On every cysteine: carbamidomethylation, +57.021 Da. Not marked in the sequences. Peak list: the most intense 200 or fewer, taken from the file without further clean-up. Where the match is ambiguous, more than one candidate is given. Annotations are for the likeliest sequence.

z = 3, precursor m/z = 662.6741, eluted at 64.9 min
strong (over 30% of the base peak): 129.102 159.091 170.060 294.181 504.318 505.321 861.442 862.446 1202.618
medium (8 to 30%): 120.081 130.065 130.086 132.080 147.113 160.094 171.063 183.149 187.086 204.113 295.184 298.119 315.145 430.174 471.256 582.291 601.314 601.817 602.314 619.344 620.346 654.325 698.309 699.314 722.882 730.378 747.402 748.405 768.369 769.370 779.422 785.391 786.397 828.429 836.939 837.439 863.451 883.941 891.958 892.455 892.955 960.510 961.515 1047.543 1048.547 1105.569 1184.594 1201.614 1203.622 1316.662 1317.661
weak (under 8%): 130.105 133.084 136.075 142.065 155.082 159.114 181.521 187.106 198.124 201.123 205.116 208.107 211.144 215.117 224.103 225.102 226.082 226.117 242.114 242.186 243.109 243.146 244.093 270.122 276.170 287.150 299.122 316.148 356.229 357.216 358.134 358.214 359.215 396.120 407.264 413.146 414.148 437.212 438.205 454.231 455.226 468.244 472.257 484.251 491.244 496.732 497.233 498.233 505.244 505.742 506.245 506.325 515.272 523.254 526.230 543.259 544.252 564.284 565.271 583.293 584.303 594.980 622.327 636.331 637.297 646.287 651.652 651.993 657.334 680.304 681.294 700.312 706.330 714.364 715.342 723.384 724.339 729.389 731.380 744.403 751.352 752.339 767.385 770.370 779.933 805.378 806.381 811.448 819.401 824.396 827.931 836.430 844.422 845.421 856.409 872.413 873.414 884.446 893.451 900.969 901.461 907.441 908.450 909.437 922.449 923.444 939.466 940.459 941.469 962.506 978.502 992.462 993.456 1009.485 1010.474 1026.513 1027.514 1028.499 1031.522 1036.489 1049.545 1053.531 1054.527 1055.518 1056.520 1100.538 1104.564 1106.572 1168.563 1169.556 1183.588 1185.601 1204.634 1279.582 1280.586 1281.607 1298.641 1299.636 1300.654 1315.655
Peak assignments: 147.113 y1+; 294.181 y2+; 407.264 y3+; 504.318 y4+; 619.344 y5+; 747.402 y6+; 861.442 y7+; 960.510 y8+; 1047.543 y9+; 1104.564 y10+; 1201.614 y11+; 601.314 y11++; 1315.655 y12+; 836.430 y15++; 315.145 b2+; 430.174 b3+; 543.259 b4+; 785.391 b6+; 939.466 b8+; 1026.513 b9+; 129.102 y1-H2O+; 130.086 y1-NH3+; 276.170 y2-H2O+; 729.389 y6-H2O+; 730.378 y6-NH3+; 844.422 y7-NH3+; 515.272 y9-H2O++; 1184.594 y11-NH3+; 1298.641 y12-NH3+; 827.931 y15-NH3++; 891.958 y16-NH3++; 298.119 b2-NH3+; 413.146 b3-NH3+; 526.230 b4-NH3+; 654.325 b5-NH3+; 767.385 b6-H2O+; 768.369 b6-NH3+; 922.449 b8-NH3+; 1009.485 b9-NH3+; 505.244 b9-NH3++; 287.150 a2+; 155.082 PG internal; 159.114 SV-CO internal; 183.149 PI-CO internal; 187.106 SV internal; 211.144 PI internal; 224.103 PGS-H2O internal; 242.114 PGS internal; 242.186 IK internal; 243.109 NQ internal; 243.146 KN internal; 244.093 QD internal; 356.229 IKN internal; 358.134 NQD internal; 358.214 PIF internal; 454.231 QDPI internal; 455.226 PGSVN internal; 471.256 DIKN internal; 120.081 immonium F; 159.091 immonium W; 130.105 y1-H2O+ 13C; 160.094 immonium W 13C; 295.184 y2+ 13C; 299.122 b2-NH3+ 13C; 316.148 b2+ 13C; 414.148 b3-NH3+ 13C; 472.257 DIKN internal 13C; 505.321 y4+ 13C; 505.742 b9-NH3++ 13C; 506.245 b9-NH3++ 13C2; 506.325 y4+ 13C2; 620.346 y5+ 13C; 731.380 y6-NH3+ 13C; 748.405 y6+ 13C; 769.370 b6-NH3+ 13C; 770.370 b6-NH3+ 13C2; 786.397 b6+ 13C; 828.429 y15-NH3++ 13C; 845.421 y7-NH3+ 13C; 862.446 y7+ 13C; 863.451 y7+ 13C2; 923.444 b8-NH3+ 13C; 1185.601 y11-NH3+ 13C; 1299.636 y12-NH3+ 13C
Plausible peptides:
1. WQDIKNPGSVNQDPIFK [secure]
Modified residues: none | Formula: C90H136N24O27 | Explained intensity: 53% | Bonds covered: 15 of 16 | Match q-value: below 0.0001 | Neutral mass: 1985.000 Da | Order taken from the database: W1-Q2

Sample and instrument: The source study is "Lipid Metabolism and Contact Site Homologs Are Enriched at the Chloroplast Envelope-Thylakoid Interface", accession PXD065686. Species: Lathyrus oleraceus. Sample conditions: material: chloroplast membrane fraction; extract: sucrose gradient membrane fraction, in-gel tryptic digest. Cleaved with trypsin. Measured on Orbitrap Eclipse.